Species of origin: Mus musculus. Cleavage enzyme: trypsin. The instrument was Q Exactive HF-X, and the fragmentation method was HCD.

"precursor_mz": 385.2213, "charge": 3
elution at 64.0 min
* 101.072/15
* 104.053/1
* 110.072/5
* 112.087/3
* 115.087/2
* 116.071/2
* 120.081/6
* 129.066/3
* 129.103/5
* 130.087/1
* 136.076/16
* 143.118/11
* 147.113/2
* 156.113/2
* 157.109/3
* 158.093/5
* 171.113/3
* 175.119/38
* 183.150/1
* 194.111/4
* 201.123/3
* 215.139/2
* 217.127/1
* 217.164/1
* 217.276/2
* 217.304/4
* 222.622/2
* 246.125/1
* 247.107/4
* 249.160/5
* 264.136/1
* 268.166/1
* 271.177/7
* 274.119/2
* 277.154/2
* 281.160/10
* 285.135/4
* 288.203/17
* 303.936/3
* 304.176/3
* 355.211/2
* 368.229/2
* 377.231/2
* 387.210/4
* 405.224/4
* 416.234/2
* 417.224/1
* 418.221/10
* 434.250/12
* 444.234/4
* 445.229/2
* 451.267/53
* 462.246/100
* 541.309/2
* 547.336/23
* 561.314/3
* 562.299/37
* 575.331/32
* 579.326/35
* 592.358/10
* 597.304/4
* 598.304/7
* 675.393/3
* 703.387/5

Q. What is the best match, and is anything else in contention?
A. RFTGLQYLR - 0.99

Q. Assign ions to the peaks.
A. 175.119 y1 | 288.203 y2 | 451.267 y3 | 579.326 y4 | 304.176 b2 | 405.224 b3 | 462.246 b4 | 575.331 b5 | 703.387 b6 | 157.109 y1-H2O | 158.093 y1-NH3 | 271.177 y2-NH3 | 561.314 y4-H2O | 562.299 y4-NH3 | 387.210 b3-H2O | 194.111 b3-H2O(2+) | 444.234 b4-H2O | 222.622 b4-H2O(2+) | 377.231 a3 | 434.250 a4 | 547.336 a5 | 675.393 a6 | 143.118 int. GL-CO | 171.113 int. GL | 249.160 int. YL-CO | 277.154 int. YL | 101.072 imm. Q | 112.087 imm. R-NH3 | 120.081 imm. F | 136.076 imm. Y

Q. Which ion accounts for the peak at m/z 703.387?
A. The ion b6 gives the peak at m/z 703.387; it corresponds to the first 6 residues (RFTGLQ), charge 1+.

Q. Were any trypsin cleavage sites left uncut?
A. 1 left uncut: after R1.

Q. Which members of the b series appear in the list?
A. b2, b3, b4, b5 and b6.

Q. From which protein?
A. Lumican (Lum, P51885), residues 227 to 235.